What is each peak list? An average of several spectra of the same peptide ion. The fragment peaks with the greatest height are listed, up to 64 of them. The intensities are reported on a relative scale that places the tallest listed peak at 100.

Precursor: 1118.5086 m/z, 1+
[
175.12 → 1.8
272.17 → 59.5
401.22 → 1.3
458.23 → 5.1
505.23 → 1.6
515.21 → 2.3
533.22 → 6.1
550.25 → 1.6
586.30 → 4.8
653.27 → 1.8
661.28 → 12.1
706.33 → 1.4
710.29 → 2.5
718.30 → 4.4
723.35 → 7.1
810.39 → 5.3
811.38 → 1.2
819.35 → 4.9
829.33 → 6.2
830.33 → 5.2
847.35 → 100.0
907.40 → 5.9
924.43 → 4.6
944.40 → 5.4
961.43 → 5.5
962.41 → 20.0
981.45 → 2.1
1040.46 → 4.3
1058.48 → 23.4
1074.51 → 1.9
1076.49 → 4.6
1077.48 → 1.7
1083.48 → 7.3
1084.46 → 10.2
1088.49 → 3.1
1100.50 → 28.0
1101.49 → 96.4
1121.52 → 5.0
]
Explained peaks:
  175.12 y1 +R
  272.17 y2 +P
  401.22 y3 +E
  458.23 y4 +G
  586.30 y5 +Q
  723.35 y6 +H
  810.39 y7 +S
  924.43 y8 +N
  981.45 y9 +G
  533.22 b5
  661.28 b6 +Q
  718.30 b7 +G
  847.35 b8 +E
  944.40 b9 +P
  706.33 y6-NH3
  907.40 y8-NH3
  515.21 b5-H2O
  829.33 b8-H2O
  830.33 b8-NH3
  505.23 a5
  819.35 a8
  1100.50 precursor-H2O
  1101.49 precursor-NH3
  811.38 y7 isotope
Best match: HGNSHQGEPR
Match probability: 99%
PTMs: none | Calculated monoisotopic mass: 1117.5013 Da | Intensity explained: 80% | Bond coverage: 9 of 9 | Source protein: Keratin, type I cytoskeletal 10 (KRT10, P13645) | Residues: 185-194 | Taxon: Homo sapiens | Residues the ladder does not order: none

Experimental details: The material is from Homo sapiens. MS/MS fragmentation: HCD.